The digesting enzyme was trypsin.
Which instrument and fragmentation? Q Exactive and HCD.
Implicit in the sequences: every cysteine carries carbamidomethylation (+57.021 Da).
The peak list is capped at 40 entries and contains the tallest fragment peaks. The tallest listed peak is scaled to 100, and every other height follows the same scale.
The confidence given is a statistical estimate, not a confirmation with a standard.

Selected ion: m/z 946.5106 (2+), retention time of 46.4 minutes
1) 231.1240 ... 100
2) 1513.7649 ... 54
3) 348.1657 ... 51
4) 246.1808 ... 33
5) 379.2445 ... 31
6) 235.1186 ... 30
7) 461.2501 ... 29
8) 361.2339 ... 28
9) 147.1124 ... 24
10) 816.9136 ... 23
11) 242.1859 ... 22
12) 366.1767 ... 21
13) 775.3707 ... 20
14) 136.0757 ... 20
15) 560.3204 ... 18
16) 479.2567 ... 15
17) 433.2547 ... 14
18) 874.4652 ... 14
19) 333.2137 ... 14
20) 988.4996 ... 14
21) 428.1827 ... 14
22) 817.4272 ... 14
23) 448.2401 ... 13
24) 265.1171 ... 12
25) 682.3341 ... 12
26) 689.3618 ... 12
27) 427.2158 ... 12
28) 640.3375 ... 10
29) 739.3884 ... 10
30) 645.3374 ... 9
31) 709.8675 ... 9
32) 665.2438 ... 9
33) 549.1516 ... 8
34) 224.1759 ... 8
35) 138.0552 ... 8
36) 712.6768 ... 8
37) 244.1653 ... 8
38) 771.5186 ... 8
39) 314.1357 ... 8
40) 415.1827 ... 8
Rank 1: IKHPSEIVNVGDEIDVK
Confidence: 99%
Share of listed intensity explained: 41%
What each peak is:
147.1124,y1
246.1808,y2
775.3707,y7
874.4652,y8
988.4996,y9
1513.7649,y14
242.1859,b2
379.2445,b3
645.3374,b12 2+
709.8675,b13 2+
816.9136,y15-H2O 2+
224.1759,b2-H2O
361.2339,b3-H2O
314.1357,int(PSE)
415.1827,int(GDEI)
427.2158,int(PSEI)